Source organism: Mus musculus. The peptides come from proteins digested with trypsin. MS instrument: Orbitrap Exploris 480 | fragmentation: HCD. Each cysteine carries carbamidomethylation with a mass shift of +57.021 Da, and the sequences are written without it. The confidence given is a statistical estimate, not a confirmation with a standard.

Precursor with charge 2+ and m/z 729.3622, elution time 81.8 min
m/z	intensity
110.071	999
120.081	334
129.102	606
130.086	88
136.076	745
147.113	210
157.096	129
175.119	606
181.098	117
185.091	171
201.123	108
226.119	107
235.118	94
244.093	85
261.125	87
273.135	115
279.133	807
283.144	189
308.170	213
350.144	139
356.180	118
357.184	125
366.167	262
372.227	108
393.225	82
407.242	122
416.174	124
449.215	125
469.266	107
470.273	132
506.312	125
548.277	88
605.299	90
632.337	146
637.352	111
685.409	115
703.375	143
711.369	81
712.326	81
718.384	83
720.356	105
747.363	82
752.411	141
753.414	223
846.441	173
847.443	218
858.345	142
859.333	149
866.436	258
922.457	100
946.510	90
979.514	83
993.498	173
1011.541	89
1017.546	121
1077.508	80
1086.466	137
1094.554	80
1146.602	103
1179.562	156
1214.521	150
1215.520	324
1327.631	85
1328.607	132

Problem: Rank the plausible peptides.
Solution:
#1 LGHVVMGNNAVSPY (confidence 99%)

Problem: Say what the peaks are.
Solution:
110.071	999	imm H
120.081	334	n/a
129.102	606	n/a
130.086	88	n/a
136.076	745	imm Y
147.113	210	n/a
157.096	129	n/a
175.119	606	n/a
181.098	117	n/a
185.091	171	n/a
201.123	108	n/a
226.119	107	n/a
235.118	94	n/a
244.093	85	n/a
261.125	87	y2-H2O
273.135	115	n/a
279.133	807	y2
283.144	189	n/a
308.170	213	b3
350.144	139	n/a
356.180	118	n/a
357.184	125	n/a
366.167	262	y3
372.227	108	n/a
393.225	82	int GHVV
407.242	122	b4
416.174	124	n/a
449.215	125	n/a
469.266	107	n/a
470.273	132	n/a
506.312	125	b5
548.277	88	n/a
605.299	90	n/a
632.337	146	n/a
637.352	111	b6
685.409	115	n/a
703.375	143	n/a
711.369	81	n/a
712.326	81	n/a
718.384	83	n/a
720.356	105	prec-H2O 2+
747.363	82	n/a
752.411	141	n/a
753.414	223	n/a
846.441	173	n/a
847.443	218	n/a
858.345	142	n/a
859.333	149	n/a
866.436	258	n/a
922.457	100	b9
946.510	90	n/a
979.514	83	n/a
993.498	173	b10
1011.541	89	n/a
1017.546	121	n/a
1077.508	80	n/a
1086.466	137	n/a
1094.554	80	n/a
1146.602	103	n/a
1179.562	156	n/a
1214.521	150	n/a
1215.520	324	n/a
1327.631	85	n/a
1328.607	132	n/a

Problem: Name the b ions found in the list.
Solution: b3, b4, b5, b6, b9 and b10.

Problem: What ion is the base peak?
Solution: m/z 110.071 represents imm H, namely the immonium ion of histidine.

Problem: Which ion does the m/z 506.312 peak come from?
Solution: That's b5 at m/z 506.312, in other words the first 5 residues (LGHVV), charge 1+.